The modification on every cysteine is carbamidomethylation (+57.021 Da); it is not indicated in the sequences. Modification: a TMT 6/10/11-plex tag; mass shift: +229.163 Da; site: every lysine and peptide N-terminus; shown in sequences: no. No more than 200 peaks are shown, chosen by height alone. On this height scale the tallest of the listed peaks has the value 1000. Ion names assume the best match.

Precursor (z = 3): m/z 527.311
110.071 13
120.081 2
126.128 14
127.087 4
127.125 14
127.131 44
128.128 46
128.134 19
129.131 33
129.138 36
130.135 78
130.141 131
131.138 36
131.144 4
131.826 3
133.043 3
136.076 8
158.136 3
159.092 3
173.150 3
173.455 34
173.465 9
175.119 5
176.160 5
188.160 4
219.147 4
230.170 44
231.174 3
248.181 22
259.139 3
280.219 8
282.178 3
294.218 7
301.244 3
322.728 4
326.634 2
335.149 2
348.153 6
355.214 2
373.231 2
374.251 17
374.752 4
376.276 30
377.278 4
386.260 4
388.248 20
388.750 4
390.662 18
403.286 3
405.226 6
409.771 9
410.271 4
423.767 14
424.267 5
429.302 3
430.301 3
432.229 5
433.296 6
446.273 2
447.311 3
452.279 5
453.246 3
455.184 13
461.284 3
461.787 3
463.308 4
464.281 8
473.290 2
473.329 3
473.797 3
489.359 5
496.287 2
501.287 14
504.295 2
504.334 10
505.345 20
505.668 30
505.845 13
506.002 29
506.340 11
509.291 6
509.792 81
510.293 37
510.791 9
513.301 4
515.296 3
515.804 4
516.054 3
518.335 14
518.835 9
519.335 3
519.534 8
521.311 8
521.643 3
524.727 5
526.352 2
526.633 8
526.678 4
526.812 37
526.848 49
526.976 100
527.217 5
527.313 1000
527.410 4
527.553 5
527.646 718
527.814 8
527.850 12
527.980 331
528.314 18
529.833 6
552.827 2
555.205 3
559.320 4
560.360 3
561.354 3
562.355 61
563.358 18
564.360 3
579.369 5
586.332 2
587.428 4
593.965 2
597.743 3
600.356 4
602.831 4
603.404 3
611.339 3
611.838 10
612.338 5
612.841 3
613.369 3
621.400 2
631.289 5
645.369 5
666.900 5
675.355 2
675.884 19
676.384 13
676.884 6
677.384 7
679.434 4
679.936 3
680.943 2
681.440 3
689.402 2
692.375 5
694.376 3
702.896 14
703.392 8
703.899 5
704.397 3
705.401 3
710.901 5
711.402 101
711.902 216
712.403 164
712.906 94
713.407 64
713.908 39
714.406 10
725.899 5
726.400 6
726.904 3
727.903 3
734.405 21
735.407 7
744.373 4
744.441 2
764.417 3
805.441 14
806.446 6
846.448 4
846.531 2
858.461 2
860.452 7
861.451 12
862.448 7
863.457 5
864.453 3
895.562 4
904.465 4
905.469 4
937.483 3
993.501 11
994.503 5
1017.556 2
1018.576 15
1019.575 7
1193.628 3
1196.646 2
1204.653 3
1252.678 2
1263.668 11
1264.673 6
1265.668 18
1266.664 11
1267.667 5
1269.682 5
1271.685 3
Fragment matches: 126.128 -> reporter ion; 127.125 -> reporter ion; 127.131 -> reporter ion; 128.128 -> reporter ion; 128.134 -> reporter ion; 129.131 -> reporter ion; 129.138 -> reporter ion; 130.135 -> reporter ion; 130.141 -> reporter ion; 131.138 -> reporter ion; 131.144 -> reporter ion; 159.092 -> imm(W); 230.170 -> cleaved tag; 231.174 -> cleaved tag M+1; 294.218 -> b1++; 322.728 -> b2++; 376.276 -> y1+; 377.278 -> y1+ M+1; 388.248 -> b3++; 388.750 -> b3++ M+1; 423.767 -> b4++; 424.267 -> b4++ M+1; 452.279 -> b5++; 509.792 -> b6++; 510.293 -> b6++ M+1; 510.791 -> b6++ M+2; 521.311 -> parent-H2O+++; 521.643 -> parent-H2O+++ M+1; 527.313 -> parent+++; 527.646 -> parent+++ M+1; 527.980 -> parent+++ M+2; 528.314 -> parent+++ M+3; 562.355 -> y2+; 563.358 -> y2+ M+1; 564.360 -> y2+ M+2; 587.428 -> b1+; 602.831 -> b7++; 734.405 -> y4+; 735.407 -> y4+ M+1; 805.441 -> y5+; 806.446 -> y5+ M+1; 846.531 -> b4+; 993.501 -> y7+; 994.503 -> y7+ M+1; 1018.576 -> b6+; 1019.575 -> b6+ M+1; 1204.653 -> b7+
Candidate: KGMAGDWK
Reliability: 0.99
Modifications: only the fixed ones
Elemental formula: C63[13C]12H121N14[15N]3O17S
Calculated mass: 1578.9161 Da
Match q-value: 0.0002

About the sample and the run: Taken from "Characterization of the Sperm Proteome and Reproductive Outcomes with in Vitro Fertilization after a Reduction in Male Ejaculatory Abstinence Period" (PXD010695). Source organism: Homo sapiens. The sample: material: sperm from semen; clinical group: normal. The proteins had been digested by trypsin. The mass spectrometer used was Orbitrap Fusion, with HCD as the fragmentation method.